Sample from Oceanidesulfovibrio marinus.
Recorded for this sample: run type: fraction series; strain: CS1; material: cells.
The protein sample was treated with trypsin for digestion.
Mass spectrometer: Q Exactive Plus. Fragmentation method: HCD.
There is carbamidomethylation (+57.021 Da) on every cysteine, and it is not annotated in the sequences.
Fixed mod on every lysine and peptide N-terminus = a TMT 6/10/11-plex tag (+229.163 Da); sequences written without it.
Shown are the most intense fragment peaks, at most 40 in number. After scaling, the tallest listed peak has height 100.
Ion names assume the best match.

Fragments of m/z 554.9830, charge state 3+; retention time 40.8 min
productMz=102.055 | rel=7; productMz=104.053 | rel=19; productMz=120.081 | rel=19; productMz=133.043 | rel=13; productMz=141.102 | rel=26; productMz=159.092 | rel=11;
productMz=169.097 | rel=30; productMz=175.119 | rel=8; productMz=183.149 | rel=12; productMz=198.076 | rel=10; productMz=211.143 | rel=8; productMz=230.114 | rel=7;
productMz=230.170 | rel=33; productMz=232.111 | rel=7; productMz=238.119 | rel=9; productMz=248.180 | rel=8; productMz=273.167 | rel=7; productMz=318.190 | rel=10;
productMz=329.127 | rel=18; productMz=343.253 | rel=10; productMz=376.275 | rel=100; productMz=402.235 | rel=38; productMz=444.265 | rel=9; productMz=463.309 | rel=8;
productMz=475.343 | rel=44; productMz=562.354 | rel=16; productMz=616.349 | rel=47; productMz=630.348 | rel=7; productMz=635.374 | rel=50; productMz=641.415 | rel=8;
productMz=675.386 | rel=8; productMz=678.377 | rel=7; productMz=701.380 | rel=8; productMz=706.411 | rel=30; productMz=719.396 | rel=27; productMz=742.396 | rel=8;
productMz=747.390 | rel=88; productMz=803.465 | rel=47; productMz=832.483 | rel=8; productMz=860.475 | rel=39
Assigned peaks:
376.275  y1 +K
475.343  y2 +V
635.374  y3 +C
318.190  y3^2
706.411  y4 +A
803.465  y5 +P
402.235  y5^2
343.253  b1 +I
616.349  b4 +SEG
747.390  b5 +M
860.475  b6 +L
719.396  a5
832.483  a6
141.102  PA-28 internal
169.097  PA internal
183.149  LP-28 internal
211.143  LP internal
329.127  PAC internal
102.055  Imm-E
104.053  Imm-M
133.043  Imm-C(cam)
230.170  tag ion
Proposed peptide: ISEGMLPACVK (near certain, 99%)
PTMs: only the fixed ones
Calculated mass: 1661.9250 Da
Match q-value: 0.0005
Precursor neutral mass: 1661.927 Da